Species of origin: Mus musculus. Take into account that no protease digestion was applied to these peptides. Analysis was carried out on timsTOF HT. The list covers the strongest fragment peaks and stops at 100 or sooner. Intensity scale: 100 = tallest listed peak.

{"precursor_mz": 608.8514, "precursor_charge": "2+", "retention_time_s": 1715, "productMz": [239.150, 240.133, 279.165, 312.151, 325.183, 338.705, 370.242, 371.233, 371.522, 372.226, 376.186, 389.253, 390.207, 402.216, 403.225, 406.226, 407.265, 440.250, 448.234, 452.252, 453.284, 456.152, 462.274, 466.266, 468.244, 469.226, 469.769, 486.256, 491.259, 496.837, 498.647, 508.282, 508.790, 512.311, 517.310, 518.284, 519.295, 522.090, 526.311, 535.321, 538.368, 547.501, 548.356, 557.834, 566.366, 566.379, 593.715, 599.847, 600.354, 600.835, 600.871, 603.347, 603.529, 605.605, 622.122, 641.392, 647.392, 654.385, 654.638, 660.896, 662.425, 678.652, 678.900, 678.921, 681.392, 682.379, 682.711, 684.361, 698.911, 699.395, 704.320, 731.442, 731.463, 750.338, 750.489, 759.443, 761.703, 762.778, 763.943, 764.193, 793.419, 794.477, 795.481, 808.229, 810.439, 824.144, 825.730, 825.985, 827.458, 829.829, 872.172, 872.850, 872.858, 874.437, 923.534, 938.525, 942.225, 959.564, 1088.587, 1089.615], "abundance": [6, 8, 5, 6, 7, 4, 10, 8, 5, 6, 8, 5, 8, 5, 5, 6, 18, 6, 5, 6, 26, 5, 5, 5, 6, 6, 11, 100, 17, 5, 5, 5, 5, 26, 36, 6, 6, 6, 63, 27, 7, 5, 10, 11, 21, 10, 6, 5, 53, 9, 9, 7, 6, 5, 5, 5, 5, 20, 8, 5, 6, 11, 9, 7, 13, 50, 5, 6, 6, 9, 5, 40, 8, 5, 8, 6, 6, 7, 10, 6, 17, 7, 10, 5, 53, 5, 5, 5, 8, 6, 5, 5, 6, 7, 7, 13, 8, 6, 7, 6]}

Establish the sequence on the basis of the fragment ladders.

With a charge of 2+, the precursor at m/z 608.8514 amounts to 1215.688 Da as a neutral molecule.

Reading from the C-terminal end, the y series starts at water plus a proton (19.018):
y2 279.165: +260.147 = a gap that fits F + L/I (order open)
y3 407.265: +128.100 = K
y4 535.321: +128.056 = Q
y6 731.442: +196.121 = a gap that fits P + V (order open)
y8 959.564: +228.122 = a gap that fits D + L/I, or E + V (order open)
y9 1088.587: +129.023 = E
From the last y ion to the whole peptide (MH+): 128.11 = K

b ions read from the N-terminal end; the starting point is a proton (1.007):
b ion 371.233: +370.226 = a gap of unknown composition
b ion 486.256: +115.023 = D
b ion 682.379: +196.123 = a gap that fits P + V (order open)
b ion 810.439: +128.060 = Q
b ion 938.525: +128.086 = K
From the end of the b ladder to the whole peptide (MH+, less water): 260.16 = a gap that fits F + L/I (order open)

Given the precursor mass, the b ion at 371.233 and the y ion at 959.564 break bonds that are 113.09 apart: L/I

That gives KELD(196.123 Da)QK(260.147 Da); these steps do not settle the rest. L is written for L/I.

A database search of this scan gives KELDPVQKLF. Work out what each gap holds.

PV accounts for the 196.123 gap (calc. 196.121).
LF accounts for the 260.147 gap (calc. 260.152).
Peptide mass: 1215.686 Da (calculated).

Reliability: confident, 99%
Annotated peaks: 240.133: b2-H2O; 279.165: y2; 370.242: int(QKL); 371.233: b3; 389.253: y3-H2O; 407.265: y3; 453.284: int(PVQK); 468.244: b4-H2O; 469.226: b4-NH3; 469.769: b8²⁺; 486.256: b4; 517.310: b9-H2O²⁺; 526.311: b9²⁺; 535.321: y4; 566.366: int(PVQKL); 599.847: precursor-H2O²⁺; 654.385: a6; 682.379: b6; 731.442: y6; 793.419: b7-NH3; 810.439: b7; 938.525: b8; 959.564: y8; 1088.587: y9